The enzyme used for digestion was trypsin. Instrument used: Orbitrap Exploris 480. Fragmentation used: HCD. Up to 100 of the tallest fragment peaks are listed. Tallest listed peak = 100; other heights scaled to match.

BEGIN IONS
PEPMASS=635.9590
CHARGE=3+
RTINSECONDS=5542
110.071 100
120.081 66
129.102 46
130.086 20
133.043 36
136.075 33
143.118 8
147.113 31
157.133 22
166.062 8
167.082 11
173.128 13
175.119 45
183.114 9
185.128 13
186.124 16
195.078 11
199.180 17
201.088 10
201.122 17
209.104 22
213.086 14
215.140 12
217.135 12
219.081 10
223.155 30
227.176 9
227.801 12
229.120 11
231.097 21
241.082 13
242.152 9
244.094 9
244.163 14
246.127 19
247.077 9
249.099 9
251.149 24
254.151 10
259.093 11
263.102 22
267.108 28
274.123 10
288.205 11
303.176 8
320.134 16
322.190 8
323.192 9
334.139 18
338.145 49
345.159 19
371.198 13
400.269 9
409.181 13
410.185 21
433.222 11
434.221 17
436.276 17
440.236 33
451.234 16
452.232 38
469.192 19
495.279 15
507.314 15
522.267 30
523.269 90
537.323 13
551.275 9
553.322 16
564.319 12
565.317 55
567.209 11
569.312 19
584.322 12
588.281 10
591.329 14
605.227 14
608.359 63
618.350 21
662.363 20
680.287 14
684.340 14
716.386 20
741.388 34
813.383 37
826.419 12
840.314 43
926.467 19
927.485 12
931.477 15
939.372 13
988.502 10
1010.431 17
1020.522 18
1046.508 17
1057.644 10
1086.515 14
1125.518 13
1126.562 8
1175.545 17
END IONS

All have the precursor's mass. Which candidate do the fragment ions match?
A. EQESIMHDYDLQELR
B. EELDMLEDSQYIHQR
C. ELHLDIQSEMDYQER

Best fit: B
Matched b and y fragment ions: 2 for A, 10 for B and 1 for C.

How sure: near certain, 99%
Peak annotations: 110.071 = imm H, 136.075 = imm Y, 175.119 = y1, 231.097 = a2, 241.082 = b2-H2O, 259.093 = b2, 303.176 = y2, 440.236 = y3, 469.192 = b4-H2O, 553.322 = y4, 588.281 = y9(2+), 716.386 = y5, 931.477 = y7, 1046.508 = y8, 1175.545 = y9